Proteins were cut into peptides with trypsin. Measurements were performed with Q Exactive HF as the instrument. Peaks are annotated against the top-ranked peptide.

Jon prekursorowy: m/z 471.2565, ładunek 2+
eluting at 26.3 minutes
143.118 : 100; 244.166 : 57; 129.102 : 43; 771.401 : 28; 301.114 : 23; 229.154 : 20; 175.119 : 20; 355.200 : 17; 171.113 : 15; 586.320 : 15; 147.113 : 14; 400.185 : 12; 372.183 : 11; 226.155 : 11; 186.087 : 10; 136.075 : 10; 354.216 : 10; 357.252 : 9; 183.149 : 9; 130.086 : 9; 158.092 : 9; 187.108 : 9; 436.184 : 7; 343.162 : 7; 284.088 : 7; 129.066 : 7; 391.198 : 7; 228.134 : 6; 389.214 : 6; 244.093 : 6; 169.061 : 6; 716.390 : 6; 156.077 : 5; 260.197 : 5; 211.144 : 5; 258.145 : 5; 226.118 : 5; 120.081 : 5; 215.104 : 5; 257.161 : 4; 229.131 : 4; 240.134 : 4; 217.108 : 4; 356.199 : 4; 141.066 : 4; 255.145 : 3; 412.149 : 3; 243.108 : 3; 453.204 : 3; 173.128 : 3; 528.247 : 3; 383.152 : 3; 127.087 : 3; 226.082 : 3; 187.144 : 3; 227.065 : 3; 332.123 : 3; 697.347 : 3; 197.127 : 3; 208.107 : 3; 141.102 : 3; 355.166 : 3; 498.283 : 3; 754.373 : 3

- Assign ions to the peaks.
  147.113: y1 +K | 244.166: y2 +P | 586.320: y5 +DVQ | 771.401: y7 +GQ | 171.113: b2 +GI | 228.134: b3 +G | 129.102: y1-H2O | 130.086: y1-NH3 | 226.155: y2-H2O | 354.216: y3-H2O | 355.200: y3-NH3 | 697.347: y6-NH3 | 754.373: y7-NH3 | 453.204: b5-H2O | 143.118: a2 | 158.092: int GQ-CO | 186.087: int GQ | 187.108: int DV-CO | 215.104: int DV | 226.118: int QP | 244.093: int QD | 301.114: int GQD | 343.162: int QDV | 400.185: int GQDV

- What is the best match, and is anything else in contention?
    GIGQDVQPK [99%]

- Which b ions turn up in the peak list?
  b2 and b3.

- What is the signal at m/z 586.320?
  m/z 586.320 is y5: the last 5 residues (DVQPK), charge 1+.